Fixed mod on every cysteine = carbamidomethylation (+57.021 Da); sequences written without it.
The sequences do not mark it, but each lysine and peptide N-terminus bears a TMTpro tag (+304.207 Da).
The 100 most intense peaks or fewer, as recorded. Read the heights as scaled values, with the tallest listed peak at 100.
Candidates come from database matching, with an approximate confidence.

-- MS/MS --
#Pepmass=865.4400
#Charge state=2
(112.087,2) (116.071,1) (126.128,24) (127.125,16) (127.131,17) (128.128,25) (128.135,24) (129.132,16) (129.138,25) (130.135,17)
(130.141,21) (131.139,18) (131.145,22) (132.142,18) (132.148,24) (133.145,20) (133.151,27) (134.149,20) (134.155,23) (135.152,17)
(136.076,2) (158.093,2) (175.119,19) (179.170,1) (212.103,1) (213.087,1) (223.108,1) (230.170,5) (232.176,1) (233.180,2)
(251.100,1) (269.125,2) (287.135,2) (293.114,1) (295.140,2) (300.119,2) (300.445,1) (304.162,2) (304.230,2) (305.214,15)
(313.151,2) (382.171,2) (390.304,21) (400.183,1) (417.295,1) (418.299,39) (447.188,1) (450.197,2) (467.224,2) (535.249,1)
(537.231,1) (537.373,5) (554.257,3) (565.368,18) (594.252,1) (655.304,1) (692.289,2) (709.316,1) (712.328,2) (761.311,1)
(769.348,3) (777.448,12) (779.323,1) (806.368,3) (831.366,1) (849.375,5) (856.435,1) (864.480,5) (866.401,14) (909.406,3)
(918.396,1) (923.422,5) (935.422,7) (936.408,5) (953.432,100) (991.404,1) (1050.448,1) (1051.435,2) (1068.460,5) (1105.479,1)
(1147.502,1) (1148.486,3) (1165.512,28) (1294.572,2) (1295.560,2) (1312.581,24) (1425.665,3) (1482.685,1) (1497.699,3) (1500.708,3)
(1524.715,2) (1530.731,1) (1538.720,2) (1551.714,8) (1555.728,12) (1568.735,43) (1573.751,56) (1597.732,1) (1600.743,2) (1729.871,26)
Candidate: IFPDSPGGTSYER
Confidence in the match: firm, 99%
PTMs: only the fixed ones
Chemical formula: C71[13C]7H117N17[15N]2O25
Bonds covered: 11 of 12
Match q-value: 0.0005
Order taken from the database: S5-P6
Fragment annotation: Imm-R-NH3 = 112.087, tag reporter = 126.128, tag reporter = 127.125, tag reporter = 127.131, tag reporter = 128.128, tag reporter = 128.135, tag reporter = 129.132, tag reporter = 129.138, tag reporter = 130.135, tag reporter = 130.141, tag reporter = 131.139, tag reporter = 131.145, tag reporter = 132.142, tag reporter = 132.148, tag reporter = 133.145, tag reporter = 133.151, tag reporter = 134.149, tag reporter = 134.155, tag reporter = 135.152, Imm-Y = 136.076, y(1)-NH3+ = 158.093, y(1)+ = 175.119, internal PGG = 212.103, internal PD = 213.087, internal SY-CO = 223.108, internal SY = 251.100, y(2)-NH3+ = 287.135, internal YE = 293.114, internal PDS = 300.119, y(2)+ = 304.162, tag ion = 305.214, internal PGGT = 313.151, a(1)+ = 390.304, internal PGGTS = 400.183, b(1)+ = 418.299, internal FPDS = 447.188, y(3)-NH3+ = 450.197, y(3)+ = 467.224, y(4)-NH3+ = 537.231, a(2)+ = 537.373, y(4)+ = 554.257, b(2)+ = 565.368, y(5)+ = 655.304, y(6)+ = 712.328, y(7)+ = 769.348, b(4)+ = 777.448, y(8)-NH3+ = 849.375, parent-H2O++ = 856.435, y(9)-H2O+ = 935.422, y(9)-NH3+ = 936.408, y(9)+ = 953.432, y(10)-H2O+ = 1050.448, y(10)-NH3+ = 1051.435, y(10)+ = 1068.460, y(11)-H2O+ = 1147.502, y(11)-NH3+ = 1148.486, y(11)+ = 1165.512, y(12)-H2O+ = 1294.572, y(12)-NH3+ = 1295.560, y(12)+ = 1312.581, parent+ = 1729.871

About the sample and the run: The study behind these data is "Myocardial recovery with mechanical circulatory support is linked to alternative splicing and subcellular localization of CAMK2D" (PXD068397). Sample organism: Homo sapiens. The digest was prepared with trypsin. Instrument of acquisition: Q Exactive HF-X. Where isotope peaks gave a fragment's charge, it was converted to its singly charged m/z.